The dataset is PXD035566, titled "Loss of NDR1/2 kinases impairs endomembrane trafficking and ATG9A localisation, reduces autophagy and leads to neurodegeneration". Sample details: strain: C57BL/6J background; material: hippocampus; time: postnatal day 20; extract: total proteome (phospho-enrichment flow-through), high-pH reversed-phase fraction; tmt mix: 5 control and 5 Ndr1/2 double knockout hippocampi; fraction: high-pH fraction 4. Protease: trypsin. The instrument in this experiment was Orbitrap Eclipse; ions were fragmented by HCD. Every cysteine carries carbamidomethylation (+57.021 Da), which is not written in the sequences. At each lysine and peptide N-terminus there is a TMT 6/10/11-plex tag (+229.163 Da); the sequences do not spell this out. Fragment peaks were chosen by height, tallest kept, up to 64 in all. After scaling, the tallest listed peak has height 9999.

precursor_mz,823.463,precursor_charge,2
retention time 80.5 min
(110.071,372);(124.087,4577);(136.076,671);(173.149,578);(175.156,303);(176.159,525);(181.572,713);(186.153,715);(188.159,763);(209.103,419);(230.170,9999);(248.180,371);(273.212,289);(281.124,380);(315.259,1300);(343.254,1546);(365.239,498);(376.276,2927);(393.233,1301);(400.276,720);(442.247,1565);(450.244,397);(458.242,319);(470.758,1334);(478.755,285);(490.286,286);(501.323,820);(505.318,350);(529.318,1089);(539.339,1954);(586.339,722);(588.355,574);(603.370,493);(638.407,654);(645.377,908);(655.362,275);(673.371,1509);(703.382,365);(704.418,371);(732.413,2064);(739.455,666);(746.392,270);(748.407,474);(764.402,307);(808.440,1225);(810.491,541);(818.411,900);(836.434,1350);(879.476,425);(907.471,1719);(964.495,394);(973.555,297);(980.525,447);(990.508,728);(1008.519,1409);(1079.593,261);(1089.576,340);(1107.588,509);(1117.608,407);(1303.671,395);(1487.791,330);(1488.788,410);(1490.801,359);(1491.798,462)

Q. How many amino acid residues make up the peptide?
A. 11 amino acid residues.

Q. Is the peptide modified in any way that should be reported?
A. Modifications to report: none.

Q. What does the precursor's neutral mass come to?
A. Using (m/z − 1.00728) × 2, the mass is 1644.911 Da.

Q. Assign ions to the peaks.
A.
- 376.276: y1
- 539.339: y2
- 638.407: y3
- 739.455: y4
- 810.491: y5
- 973.555: y6
- 1117.608: y8
- 1303.671: y10
- 343.254: b1
- 400.276: b2
- 529.318: b3
- 586.339: b4
- 673.371: b5
- 836.434: b6
- 907.471: b7
- 1008.519: b8
- 1107.588: b9
- 655.362: b5-H2O
- 990.508: b8-H2O
- 1089.576: b9-H2O
- 315.259: a1
- 501.323: a3
- 645.377: a5
- 808.440: a6
- 879.476: a7
- 980.525: a8
- 1079.593: a9
- 136.076: imm Y
- 230.170: cleaved tag

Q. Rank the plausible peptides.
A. LGEGSYATVYK
Estimated confidence: 99%

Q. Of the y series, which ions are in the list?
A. y1, y2, y3, y4, y5, y6, y8 and y10.